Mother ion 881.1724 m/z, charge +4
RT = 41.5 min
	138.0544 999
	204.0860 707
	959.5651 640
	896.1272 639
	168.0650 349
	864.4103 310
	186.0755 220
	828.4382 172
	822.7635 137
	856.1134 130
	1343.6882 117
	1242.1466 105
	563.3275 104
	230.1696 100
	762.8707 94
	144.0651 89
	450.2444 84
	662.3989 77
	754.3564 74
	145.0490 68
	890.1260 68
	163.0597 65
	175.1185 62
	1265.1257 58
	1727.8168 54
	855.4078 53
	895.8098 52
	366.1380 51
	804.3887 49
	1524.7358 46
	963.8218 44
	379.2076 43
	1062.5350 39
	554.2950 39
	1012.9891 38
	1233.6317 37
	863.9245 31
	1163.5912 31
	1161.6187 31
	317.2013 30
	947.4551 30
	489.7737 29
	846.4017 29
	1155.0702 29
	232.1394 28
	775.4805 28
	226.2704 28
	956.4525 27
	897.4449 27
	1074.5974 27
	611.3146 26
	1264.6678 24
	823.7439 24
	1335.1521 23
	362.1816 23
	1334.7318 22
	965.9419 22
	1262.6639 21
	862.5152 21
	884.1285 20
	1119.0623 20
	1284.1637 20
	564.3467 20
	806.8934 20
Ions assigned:
- 138.05: oxonium HexNAc fragment
- 204.09: oxonium HexNAc
- 959.57: y9
- 896.13: Y1+++
- 168.07: oxonium HexNAc-2H2O
- 186.08: oxonium HexNAc-H2O
- 828.44: Y0+++
- 1343.69: Y1++
- 1242.15: Y0++
- 563.33: y5
- 230.17: intact tag
- 762.87: b10++
- 144.07: oxonium HexNAc fragment
- 450.24: y4
- 662.40: y6
- 754.36: b10-NH3++
- 175.12: y1
- 366.14: oxonium HexHexNAc
- 1524.74: b10
- 963.82: Y2+++
- 379.21: y3
- 554.30: b6++
- 1161.62: y11
- 317.20: b1
- 489.77: b5++
- 846.40: b12-NH3++
- 232.14: y2
- 775.48: y7
- 1074.60: y10
- 611.31: b7++
- 362.18: y3-NH3
- 1262.66: y12
- 862.52: y8
Assignment: (+229.16)-SSC(+57.02)GK(+229.16)EN(+1038.38)TSDPSLVIAFGR
Confidence: 90%
Lower-ranked matches: -
Modified residues: a TMT 6/10/11-plex tag on the N-terminus, carbamidomethylation on C3, a TMT 6/10/11-plex tag on K5 and an N-glycan of composition HexNAc2Hex3Fuc1 on N7 | Chemical formula: C140[13C]8H243N29[15N]2O64S | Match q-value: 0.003

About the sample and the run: Organism(s): Homo sapiens. The sample: strain: SaOS-2; material: osteosarcoma cells; tmt mix: MST4 overexpression and empty vector control, three replicates each. Protease used: trypsin. Measured on Orbitrap Fusion (HCD).